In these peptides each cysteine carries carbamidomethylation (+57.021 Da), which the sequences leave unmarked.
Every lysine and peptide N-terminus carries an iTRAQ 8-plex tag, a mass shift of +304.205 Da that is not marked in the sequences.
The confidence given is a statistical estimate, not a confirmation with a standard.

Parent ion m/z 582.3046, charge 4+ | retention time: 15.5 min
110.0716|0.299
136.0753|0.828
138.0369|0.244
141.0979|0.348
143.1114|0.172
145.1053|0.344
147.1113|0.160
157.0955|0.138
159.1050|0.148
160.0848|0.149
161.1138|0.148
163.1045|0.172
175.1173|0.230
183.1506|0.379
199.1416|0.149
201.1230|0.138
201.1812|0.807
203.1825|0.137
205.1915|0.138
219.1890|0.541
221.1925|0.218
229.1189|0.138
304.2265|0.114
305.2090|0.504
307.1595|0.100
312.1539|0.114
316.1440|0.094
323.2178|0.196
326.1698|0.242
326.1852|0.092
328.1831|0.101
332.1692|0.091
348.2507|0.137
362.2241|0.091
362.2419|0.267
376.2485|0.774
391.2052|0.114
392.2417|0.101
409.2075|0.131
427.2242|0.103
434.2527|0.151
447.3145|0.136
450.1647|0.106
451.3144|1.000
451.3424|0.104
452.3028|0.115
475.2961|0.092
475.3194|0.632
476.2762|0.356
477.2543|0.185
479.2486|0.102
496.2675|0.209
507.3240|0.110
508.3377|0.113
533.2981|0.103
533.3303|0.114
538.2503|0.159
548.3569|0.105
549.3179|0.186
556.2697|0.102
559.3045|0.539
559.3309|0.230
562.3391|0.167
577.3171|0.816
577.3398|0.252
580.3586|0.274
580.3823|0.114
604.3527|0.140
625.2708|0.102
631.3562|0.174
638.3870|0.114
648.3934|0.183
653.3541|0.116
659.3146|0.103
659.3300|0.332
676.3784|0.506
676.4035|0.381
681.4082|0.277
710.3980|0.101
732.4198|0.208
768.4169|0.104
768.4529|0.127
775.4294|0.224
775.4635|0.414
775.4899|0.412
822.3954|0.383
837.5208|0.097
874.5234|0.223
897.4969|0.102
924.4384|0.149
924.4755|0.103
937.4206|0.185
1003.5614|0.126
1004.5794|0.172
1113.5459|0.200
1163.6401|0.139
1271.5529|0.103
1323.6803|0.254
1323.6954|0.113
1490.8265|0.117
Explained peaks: 451.3144: y1 +K, 580.3586: y2 +E, 681.4082: y3 +T, 768.4529: y4 +S, 897.4969: y5 +E, 1113.5459: y7 +DT, 1323.6954: y9 +PI, 476.2762: b2 +GN, 577.3171: b3 +T, 676.4035: b4 +V, 775.4635: b5 +V, 874.5234: b6 +V, 1003.5614: b7 +E, 562.3391: y2-18, 653.3541: y9-18^2, 559.3045: b3-18, 648.3934: a4, 326.1698: internal-VEP
Suggested sequence: GNTVVVEPIDTESTEK - 99%
PTMs: only the fixed ones; Elemental formula: C86[13C]14H168N24[15N]2O36; Theoretical neutral mass: 2325.2525 Da; Explained intensity: 25%; Cleavages seen: 12 of 15; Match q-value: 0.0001; Measured neutral mass: 2325.189 Da; Order not shown by the fragments: G1-N2, P8-I9, D10-T11

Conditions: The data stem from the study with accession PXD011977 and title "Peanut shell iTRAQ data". Sample species: Arachis hypogaea. The sample: run type: fraction series; material: shell; extract: high-pH reversed-phase peptide fraction; itraq channels: mixed treatment conditions. The digest was prepared with trypsin. Data were collected on TripleTOF 5600.